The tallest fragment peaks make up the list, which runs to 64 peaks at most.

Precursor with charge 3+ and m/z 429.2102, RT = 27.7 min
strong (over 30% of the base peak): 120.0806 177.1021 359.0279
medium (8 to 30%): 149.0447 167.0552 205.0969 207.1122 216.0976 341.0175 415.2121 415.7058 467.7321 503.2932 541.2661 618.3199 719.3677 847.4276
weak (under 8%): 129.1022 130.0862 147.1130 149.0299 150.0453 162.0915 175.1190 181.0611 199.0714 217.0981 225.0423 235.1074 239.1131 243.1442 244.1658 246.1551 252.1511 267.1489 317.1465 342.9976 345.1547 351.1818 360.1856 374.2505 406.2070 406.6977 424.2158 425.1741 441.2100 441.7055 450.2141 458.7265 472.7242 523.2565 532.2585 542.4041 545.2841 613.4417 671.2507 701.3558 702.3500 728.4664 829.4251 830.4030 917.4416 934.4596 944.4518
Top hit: GFFSQTDEKAR (prob. 99%)
Modified residues: none
Formula: C56H84N16O19
Theoretical neutral mass: 1284.6099 Da
Error: -0.8 ppm
Share of listed intensity explained: 63%
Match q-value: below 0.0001
Fragment assignments:
y1: 175.1190
y2: 246.1551
y3: 374.2505
y4: 503.2932
y4++: 252.1511
y5: 618.3199
y6: 719.3677
y6++: 360.1856
y7: 847.4276
y7++: 424.2158
y8: 934.4596
y8++: 467.7321
y9++: 541.2661
b2: 205.0969
y4-H2O++: 243.1442
y6-H2O: 701.3558
y6-H2O++: 351.1818
y7-NH3: 830.4030
y7-H2O++: 415.2121
y7-NH3++: 415.7058
y8-H2O++: 458.7265
y9-H2O++: 532.2585
a2: 177.1021
FS-CO internal: 207.1122
SQ internal: 216.0976
FS-H2O internal: 217.0981
FS internal: 235.1074
SQT internal: 317.1465
Imm-F: 120.0806

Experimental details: The biological source of the sample is Dicentrarchus labrax. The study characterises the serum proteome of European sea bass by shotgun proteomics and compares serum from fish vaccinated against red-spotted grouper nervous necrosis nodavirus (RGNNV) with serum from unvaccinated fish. Conditions of this sample: material: blood serum. Enzymatic digestion was performed using trypsin. Tandem mass spectra were obtained on Orbitrap Exploris 480.